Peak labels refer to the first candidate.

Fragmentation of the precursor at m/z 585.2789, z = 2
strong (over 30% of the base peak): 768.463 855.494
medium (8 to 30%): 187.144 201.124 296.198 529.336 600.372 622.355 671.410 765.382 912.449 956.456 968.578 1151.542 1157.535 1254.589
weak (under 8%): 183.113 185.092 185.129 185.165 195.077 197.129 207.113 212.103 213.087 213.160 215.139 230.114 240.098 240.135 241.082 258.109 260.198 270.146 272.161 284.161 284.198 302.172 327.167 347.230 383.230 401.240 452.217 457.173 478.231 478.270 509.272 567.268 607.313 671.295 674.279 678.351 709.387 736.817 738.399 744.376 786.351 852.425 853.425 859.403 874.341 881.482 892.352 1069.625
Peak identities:
* 260.198 = y2
* 347.230 = y3
* 478.270 = y4
* 607.313 = y5
* 678.351 = y6
* 765.382 = y7
* 912.449 = y8
* 258.109 = b2
* 240.098 = b2-18
* 241.082 = b2-17
* 674.279 = b6-18
* 892.352 = b8-18
* 230.114 = a2
Match: QEFSAEMSLK
Est. probability: 90%
Mods: none
Explained intensity: 14%
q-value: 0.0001
Protein: Protein MLP1 (MLP1, Q02455)
Observed mass: 1168.543 Da

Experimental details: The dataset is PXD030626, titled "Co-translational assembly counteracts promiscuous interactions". The analysed material came from Saccharomyces cerevisiae. The study asks whether structural motifs in yeast nucleoporins drive co-translational assembly of nuclear pore subcomplexes. Quantitative mass spectrometry of StrepII-tagged Nsp1 pull-downs compared complex composition between Nup57 wild-type and Nup57 mutant strains (alpha-beta domain deletion and CCS1 chimeras with Nup82). Sample conditions: material: affinity pull-down eluate. Peptides were generated by digestion with trypsin. Acquisition instrument: Orbitrap Fusion Lumos. Note that fragments of known charge are reported as if singly charged.